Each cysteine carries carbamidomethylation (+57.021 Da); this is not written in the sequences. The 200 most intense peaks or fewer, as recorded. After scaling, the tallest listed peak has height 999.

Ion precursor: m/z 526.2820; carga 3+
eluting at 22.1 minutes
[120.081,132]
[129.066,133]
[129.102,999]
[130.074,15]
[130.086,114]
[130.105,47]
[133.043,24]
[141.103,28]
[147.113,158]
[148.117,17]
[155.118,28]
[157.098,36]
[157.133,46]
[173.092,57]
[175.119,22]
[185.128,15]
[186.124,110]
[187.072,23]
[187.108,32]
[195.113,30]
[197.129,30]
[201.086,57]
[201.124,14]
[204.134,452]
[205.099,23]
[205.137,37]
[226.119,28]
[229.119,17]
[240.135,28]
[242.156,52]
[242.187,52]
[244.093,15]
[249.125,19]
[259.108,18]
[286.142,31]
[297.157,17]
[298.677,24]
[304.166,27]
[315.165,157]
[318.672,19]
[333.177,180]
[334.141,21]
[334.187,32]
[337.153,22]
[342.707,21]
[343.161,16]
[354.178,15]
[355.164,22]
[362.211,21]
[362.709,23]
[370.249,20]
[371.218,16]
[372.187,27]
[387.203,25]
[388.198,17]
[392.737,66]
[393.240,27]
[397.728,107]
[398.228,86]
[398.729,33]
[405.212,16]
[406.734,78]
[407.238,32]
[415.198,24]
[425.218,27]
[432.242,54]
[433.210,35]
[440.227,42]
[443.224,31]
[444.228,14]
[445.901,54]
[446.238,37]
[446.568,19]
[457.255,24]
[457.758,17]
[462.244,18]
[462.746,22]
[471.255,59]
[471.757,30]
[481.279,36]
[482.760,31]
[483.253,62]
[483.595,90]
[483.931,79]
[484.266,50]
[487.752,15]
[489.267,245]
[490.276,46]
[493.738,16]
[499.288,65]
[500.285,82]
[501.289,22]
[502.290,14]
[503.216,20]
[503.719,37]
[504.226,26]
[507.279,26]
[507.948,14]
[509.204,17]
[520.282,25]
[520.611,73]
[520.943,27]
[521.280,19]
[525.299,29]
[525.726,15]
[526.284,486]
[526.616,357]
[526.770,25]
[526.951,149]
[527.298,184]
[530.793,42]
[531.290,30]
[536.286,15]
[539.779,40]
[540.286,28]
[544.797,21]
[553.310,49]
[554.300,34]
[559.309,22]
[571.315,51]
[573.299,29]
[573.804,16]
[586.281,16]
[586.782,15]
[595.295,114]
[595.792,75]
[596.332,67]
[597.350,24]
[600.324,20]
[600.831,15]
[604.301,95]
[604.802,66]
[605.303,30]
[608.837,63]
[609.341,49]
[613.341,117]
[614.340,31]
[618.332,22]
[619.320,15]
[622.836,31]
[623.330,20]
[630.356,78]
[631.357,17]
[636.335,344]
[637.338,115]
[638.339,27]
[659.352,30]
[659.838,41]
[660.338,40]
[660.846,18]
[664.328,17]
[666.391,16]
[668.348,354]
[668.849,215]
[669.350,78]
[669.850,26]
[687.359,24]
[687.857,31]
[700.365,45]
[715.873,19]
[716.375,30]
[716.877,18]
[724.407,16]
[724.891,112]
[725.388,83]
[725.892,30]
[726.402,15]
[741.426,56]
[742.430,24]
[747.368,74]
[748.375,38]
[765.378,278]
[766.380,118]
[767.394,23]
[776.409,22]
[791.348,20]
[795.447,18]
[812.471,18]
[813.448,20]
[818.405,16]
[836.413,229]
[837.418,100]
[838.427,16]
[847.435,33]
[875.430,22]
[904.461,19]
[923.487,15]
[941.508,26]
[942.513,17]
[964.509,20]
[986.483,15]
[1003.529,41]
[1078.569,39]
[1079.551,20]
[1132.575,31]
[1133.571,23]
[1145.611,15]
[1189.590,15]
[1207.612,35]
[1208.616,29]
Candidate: GAIKENKAEFGVEGK [99%]
Chemical formula: C69H113N19O23
Calculated mass: 1575.8257 Da
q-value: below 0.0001
Order taken from the database: none
Ions assigned: 147.113: y1+; 204.134: y2+; 333.177: y3+; 432.242: y4+; 489.267: y5+; 636.335: y6+; 318.672: y6++; 765.378: y7+; 836.413: y8+; 964.509: y9+; 482.760: y9++; 539.779: y10++; 604.301: y11++; 668.348: y12++; 445.901: y12+++; 724.891: y13++; 483.595: y13+++; 507.279: y14+++; 129.066: b2+; 370.249: b4+; 499.288: b5+; 741.426: b7+; 371.218: b7++; 406.734: b8++; 941.508: b9+; 471.255: b9++; 573.299: b11++; 622.836: b12++; 687.359: b13++; 715.873: b14++; 129.102: y1-H2O+; 130.086: y1-NH3+; 186.124: y2-H2O+; 187.108: y2-NH3+; 315.165: y3-H2O+; 747.368: y7-H2O+; 818.405: y8-H2O+; 1189.590: y11-H2O+; 595.295: y11-H2O++; 659.838: y12-NH3++; 716.375: y13-NH3++; 481.279: b5-H2O+; 362.211: b7-H2O++; 397.728: b8-H2O++; 923.487: b9-H2O+; 462.746: b9-NH3++; 520.282: parent-H2O+++; 520.611: parent-NH3+++; 526.284: parent+++; 157.098: int. GV; 157.133: int. AI-CO; 173.092: int. AE-CO; 185.128: int. AI; 187.072: int. EG; 201.086: int. AE; 201.124: int. VE-CO; 205.099: int. FG; 229.119: int. VE; 242.187: int. IK; 244.093: int. EN; 286.142: int. GVE; 304.166: int. FGV; 334.141: int. EFG; 343.161: int. GVEG; 354.178: int. KEN-H2O; 372.187: int. KEN; 433.210: int. EFGV; 443.224: int. ENKA; 500.285: int. KENK; 120.081: imm. F; 130.105: y1-H2O+ isotope; 148.117: y1+ isotope; 205.137: y2+ isotope; 398.228: b8-H2O++ isotope; 398.729: b8-H2O++ 2nd isotope; 407.238: b8++ isotope; 444.228: int. ENKA isotope; 446.238: y12+++ isotope; 471.757: b9++ isotope; 483.931: y13+++ isotope; 484.266: y13+++ 2nd isotope; 501.289: int. KENK isotope; 502.290: int. KENK 2nd isotope; 520.943: parent-NH3+++ isotope; 521.280: parent-NH3+++ 2nd isotope; 526.616: parent+++ isotope; 526.951: parent+++ 2nd isotope; 573.804: b11++ isotope; 595.792: y11-H2O++ isotope; 604.802: y11++ isotope; 605.303: y11++ 2nd isotope; 637.338: y6+ isotope; 638.339: y6+ 2nd isotope; 660.338: y12-NH3++ isotope; 668.849: y12++ isotope; 669.350: y12++ 2nd isotope; 669.850: y12++ 3rd isotope; 687.857: b13++ isotope; 716.877: y13-NH3++ isotope; 725.388: y13++ isotope; 725.892: y13++ 2nd isotope; 742.430: b7+ isotope; 748.375: y7-H2O+ isotope; 766.380: y7+ isotope; 837.418: y8+ isotope; 838.427: y8+ 2nd isotope; 942.513: b9+ isotope

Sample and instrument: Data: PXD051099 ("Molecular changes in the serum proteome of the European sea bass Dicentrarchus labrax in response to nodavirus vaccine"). Source species: Dicentrarchus labrax. Sample details: material: blood serum. Protein digestion was performed with trypsin. Note that the instrument was Orbitrap Exploris 480.